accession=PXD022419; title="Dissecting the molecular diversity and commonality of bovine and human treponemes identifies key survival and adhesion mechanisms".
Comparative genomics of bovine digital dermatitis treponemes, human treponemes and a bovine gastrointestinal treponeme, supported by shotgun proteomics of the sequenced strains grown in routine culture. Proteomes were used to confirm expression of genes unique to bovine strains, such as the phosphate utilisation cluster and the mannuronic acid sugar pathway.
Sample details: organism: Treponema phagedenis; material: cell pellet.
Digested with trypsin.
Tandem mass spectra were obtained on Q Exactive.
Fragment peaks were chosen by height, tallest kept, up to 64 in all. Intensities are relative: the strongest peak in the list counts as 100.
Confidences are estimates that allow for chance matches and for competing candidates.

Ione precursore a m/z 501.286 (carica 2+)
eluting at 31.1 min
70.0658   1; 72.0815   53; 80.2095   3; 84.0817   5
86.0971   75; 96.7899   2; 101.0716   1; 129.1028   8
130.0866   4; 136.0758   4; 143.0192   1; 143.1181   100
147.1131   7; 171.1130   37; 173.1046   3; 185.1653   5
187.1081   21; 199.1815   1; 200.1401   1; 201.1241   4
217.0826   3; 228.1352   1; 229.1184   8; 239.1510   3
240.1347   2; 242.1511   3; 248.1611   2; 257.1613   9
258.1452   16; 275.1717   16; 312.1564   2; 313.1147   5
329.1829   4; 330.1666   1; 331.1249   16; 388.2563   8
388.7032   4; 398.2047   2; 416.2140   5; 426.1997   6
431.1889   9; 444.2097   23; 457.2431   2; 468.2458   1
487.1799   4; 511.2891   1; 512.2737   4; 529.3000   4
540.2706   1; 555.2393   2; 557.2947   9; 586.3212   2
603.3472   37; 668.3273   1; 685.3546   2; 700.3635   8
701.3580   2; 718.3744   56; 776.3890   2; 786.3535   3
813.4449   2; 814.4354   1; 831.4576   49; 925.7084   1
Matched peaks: V immonium 72.08 | K-NH3 immonium 84.08 | L/I immonium 86.10 | Q immonium 101.07 | y1-H2O 129.10 | y1-NH3 130.09 | a2 143.12 | y1 147.11 | b2 171.11 | int. NI-CO 200.14 | int. ID-CO 201.12 | int. DT 217.08 | int. NI 228.14 | int. ID 229.12 | int. IQ 242.15 | y2-H2O 257.16 | y2-NH3 258.15 | y2 275.17 | int. IDT-H2O 312.16 | int. DTN-H2O 313.11 | int. TNI 329.18 | int. IDT 330.17 | int. DTN 331.12 | y3 388.26 | int. IDTN 444.21 | int. TNIQ 457.24 | y5-NH3 586.32 | y5 603.35 | y6-H2O 700.36 | y6 718.37 | y7-H2O 813.44 | y7-NH3 814.44 | y7 831.46
Candidate: AVIDTNIQK, 99%
Calculated monoisotopic mass: 1000.5553 Da
Intensity explained: 84%
Bond coverage: 6 of 8
From protein: Nucleic acid-binding protein (FUT82_13300, A0A0B7GRU6)
Observed mass: 1000.557 Da
Order taken from the database: A1-V2, T5-N6